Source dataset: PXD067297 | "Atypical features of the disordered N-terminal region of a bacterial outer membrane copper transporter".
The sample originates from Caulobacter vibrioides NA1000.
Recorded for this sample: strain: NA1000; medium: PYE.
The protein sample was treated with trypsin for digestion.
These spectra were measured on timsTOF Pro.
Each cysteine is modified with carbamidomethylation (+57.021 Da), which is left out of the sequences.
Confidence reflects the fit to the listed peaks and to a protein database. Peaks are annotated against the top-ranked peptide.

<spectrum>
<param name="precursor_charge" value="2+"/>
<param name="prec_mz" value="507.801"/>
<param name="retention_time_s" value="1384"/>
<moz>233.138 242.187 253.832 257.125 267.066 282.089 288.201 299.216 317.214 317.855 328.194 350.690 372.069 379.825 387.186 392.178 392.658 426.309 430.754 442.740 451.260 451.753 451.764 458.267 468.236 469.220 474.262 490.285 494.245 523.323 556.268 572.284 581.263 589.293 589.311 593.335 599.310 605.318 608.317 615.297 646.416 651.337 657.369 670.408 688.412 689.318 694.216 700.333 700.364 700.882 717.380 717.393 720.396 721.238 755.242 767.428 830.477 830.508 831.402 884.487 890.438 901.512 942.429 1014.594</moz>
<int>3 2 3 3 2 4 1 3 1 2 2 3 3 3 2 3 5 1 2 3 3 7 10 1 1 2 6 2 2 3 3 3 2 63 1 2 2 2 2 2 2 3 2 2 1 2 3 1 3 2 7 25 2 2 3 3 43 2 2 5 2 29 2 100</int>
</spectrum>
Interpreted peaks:
1014.594 → parent
589.293 → y(5)
830.477 → y(7)
901.512 → y(8)
717.393 → y(6)
474.262 → y(4)
884.487 → y(8)-NH3
700.364 → y(6)-NH3
350.690 → y(6)-NH3²⁺
451.260 → y(8)²⁺
523.323 → b(5)-H2O
328.194 → y(3)-NH3
242.187 → internal LK
426.309 → b(4)
Candidates, best first:
- LALKDEIGR, 0.99
PTMs: none | Molecular formula: C44H79N13O14 | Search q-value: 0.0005 | Taxon: Caulobacter vibrioides | Measured neutral mass: 1013.587 Da